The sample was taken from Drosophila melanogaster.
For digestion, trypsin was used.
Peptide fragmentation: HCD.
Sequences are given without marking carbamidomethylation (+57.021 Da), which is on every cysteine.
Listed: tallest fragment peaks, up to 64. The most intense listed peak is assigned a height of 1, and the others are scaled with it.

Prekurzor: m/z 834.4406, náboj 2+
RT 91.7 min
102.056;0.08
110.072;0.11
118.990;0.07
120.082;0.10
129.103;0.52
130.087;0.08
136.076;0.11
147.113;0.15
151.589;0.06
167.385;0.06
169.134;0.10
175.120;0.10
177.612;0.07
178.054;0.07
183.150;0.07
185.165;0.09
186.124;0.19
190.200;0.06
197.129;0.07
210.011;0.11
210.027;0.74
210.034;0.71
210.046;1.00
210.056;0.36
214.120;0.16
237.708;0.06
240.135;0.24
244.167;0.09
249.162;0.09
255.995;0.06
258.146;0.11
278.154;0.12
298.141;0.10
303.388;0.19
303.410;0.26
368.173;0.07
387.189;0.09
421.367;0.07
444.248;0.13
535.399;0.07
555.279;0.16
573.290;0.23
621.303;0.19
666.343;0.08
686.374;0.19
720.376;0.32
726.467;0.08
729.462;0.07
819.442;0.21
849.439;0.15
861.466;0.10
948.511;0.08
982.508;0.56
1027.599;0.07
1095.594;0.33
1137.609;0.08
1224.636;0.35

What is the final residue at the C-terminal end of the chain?
Lysine, written K.

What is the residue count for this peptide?
Number of residues: 15.

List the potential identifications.
VSEKELYVVSNAAMK (secure, 99%)

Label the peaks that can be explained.
147.11 [y1]; 278.15 [y2]; 621.30 [y6]; 720.38 [y7]; 819.44 [y8]; 982.51 [y9]; 1095.59 [y10]; 1224.64 [y11]; 444.25 [b4]; 573.29 [b5]; 686.37 [b6]; 849.44 [b7]; 948.51 [b8]; 129.10 [y1-H2O]; 130.09 [y1-NH3]; 298.14 [b3-H2O]; 555.28 [b5-H2O]; 387.19 [internal EKE]; 102.06 [imm. E]; 136.08 [imm. Y]

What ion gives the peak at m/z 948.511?
At m/z 948.511: b8, corresponding to the first 8 residues (VSEKELYV), charge 1+.

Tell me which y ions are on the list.
y1, y2, y6, y7, y8, y9, y10 and y11.